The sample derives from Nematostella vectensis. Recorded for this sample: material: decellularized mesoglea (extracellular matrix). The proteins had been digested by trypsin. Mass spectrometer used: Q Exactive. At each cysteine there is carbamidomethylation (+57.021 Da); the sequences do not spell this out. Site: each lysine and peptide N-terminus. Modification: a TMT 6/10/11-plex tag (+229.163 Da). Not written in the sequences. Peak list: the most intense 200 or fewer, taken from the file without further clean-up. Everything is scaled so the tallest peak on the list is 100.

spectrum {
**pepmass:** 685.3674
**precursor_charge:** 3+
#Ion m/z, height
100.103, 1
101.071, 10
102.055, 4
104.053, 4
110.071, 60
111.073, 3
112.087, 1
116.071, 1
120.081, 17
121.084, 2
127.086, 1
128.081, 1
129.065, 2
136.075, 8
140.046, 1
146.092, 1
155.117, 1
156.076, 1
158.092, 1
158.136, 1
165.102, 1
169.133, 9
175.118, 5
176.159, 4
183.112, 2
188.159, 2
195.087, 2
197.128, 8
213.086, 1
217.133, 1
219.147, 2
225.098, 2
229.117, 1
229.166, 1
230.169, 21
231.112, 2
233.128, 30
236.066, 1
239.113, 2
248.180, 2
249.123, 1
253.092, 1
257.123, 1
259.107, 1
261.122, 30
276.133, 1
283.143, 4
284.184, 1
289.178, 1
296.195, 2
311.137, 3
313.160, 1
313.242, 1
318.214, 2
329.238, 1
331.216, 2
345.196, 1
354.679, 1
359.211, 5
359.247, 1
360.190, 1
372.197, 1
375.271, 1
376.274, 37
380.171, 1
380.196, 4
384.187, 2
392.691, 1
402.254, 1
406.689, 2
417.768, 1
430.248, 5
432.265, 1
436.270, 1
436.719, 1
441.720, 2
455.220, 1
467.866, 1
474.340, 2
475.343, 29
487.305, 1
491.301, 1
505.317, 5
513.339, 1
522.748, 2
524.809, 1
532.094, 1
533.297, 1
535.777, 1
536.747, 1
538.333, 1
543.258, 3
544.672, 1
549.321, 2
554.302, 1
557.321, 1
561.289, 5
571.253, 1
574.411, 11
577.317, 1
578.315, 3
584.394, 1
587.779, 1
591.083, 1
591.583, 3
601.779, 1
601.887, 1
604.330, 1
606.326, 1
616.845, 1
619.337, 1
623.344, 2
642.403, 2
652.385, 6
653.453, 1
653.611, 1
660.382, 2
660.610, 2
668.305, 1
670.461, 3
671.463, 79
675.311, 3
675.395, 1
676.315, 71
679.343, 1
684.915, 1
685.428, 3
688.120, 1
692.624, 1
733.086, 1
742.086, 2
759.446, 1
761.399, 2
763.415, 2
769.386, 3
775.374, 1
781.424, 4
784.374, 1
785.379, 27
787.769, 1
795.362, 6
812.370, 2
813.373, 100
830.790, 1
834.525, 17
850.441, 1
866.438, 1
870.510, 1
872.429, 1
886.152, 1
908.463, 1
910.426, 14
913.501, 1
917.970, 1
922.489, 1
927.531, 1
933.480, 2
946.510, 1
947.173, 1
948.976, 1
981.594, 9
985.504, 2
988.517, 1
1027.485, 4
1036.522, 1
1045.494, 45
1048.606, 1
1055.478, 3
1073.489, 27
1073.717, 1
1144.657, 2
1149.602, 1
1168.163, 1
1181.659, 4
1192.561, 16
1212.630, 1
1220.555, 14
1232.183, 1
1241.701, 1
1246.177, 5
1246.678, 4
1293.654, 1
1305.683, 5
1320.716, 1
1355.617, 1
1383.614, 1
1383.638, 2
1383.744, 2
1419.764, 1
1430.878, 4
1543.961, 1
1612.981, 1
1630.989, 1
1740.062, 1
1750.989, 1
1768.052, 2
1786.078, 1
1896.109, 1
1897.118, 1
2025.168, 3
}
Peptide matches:
  EAMDHPYFYPVVK, secure, 99%
Elemental formula: C92[13C]8H146N18[15N]2O24S | Intensity explained: 76% | Backbone bonds with an ion: 12 of 12 | Protein's organism: Nematostella vectensis | Precursor neutral mass: 2053.080 Da
Fragment ions: 102.06 E immonium, 104.05 M immonium, 110.07 H immonium, 111.07 H immonium M+1, 120.08 F immonium, 121.08 F immonium M+1, 136.08 Y immonium, 169.13 PV-CO internal, 197.13 PV internal, 225.10 DH-CO internal, 230.17 intact tag, 233.13 PY-CO internal, 253.09 DH internal, 261.12 PY internal, 283.14 YF-CO internal, 296.20 PVV internal, 311.14 YF internal, 331.22 a1, 359.21 b1, 359.25 y1-NH3, 360.19 YPV internal, 376.27 y1, 402.25 a2, 417.77 y5++, 430.25 b2, 475.34 y2, 491.30 y6++, 533.30 a3, 561.29 b3, 571.25 PYFY internal, 574.41 y3, 601.78 b8-H2O++, 653.45 y4-H2O, 668.31 PYFYP internal, 671.46 y4, 676.32 b4, 785.38 a5, 795.36 b5-H2O, 813.37 b5, 834.53 y5, 910.43 b6, 981.59 y6, 1045.49 a7, 1055.48 b7-H2O, 1073.49 b7, 1144.66 y7, 1192.56 a8, 1220.56 b8, 1241.70 y8, 1355.62 a9, 1383.61 b9